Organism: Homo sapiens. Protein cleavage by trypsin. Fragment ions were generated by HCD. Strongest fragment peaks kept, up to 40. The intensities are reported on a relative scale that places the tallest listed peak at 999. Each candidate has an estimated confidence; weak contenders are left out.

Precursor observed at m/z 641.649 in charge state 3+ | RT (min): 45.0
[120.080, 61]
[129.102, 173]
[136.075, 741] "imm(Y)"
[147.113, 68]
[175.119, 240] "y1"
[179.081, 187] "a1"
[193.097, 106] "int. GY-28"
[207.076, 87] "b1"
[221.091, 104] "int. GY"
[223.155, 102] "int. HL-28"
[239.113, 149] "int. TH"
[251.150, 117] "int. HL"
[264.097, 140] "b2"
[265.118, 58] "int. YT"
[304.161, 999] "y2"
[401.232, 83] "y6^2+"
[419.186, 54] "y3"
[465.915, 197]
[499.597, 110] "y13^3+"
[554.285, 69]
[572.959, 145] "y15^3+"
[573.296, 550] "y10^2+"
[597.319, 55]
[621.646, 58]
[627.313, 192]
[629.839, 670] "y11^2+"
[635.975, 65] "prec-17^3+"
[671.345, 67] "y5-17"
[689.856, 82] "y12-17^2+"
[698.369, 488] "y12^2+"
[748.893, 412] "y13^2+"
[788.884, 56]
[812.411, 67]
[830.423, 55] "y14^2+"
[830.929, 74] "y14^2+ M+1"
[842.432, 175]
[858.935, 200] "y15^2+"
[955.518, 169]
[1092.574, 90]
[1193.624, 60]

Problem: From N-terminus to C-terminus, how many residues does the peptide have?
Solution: 16 residues in total.

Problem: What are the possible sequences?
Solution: [Carbamyl]-YGYTHLSAGELLRDER
Reliability: very high, 99%